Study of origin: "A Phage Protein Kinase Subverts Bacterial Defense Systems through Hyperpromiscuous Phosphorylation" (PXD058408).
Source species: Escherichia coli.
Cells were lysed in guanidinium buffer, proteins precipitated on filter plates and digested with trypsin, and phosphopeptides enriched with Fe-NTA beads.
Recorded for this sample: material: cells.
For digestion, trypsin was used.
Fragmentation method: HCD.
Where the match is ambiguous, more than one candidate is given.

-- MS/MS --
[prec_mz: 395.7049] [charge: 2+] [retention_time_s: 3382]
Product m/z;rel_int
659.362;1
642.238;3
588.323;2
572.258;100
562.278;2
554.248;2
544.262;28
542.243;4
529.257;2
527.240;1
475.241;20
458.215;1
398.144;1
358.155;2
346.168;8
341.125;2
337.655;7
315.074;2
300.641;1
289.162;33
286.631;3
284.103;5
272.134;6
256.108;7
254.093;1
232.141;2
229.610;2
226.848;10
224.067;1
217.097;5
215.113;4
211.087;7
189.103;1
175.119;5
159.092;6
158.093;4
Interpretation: MALWGGR
Confidence: 99%
Formula: C35H55N11O8S
Theoretical neutral mass: 789.3956 Da
Explained intensity: 30%
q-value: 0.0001
Source protein: Argininosuccinate lyase (argH, Q8X730)
Position in protein: 1-7
Organism: Escherichia coli
Ion assignments: y1-NH3 at 158.093; imm. W at 159.092; y1 at 175.119; y2-NH3 at 215.113; y4-NH3++ at 229.610; y2 at 232.141; y3-NH3 at 272.134; y3 at 289.162; y4-NH3 at 458.215; y4 at 475.241; y5 at 588.323; y6 at 659.362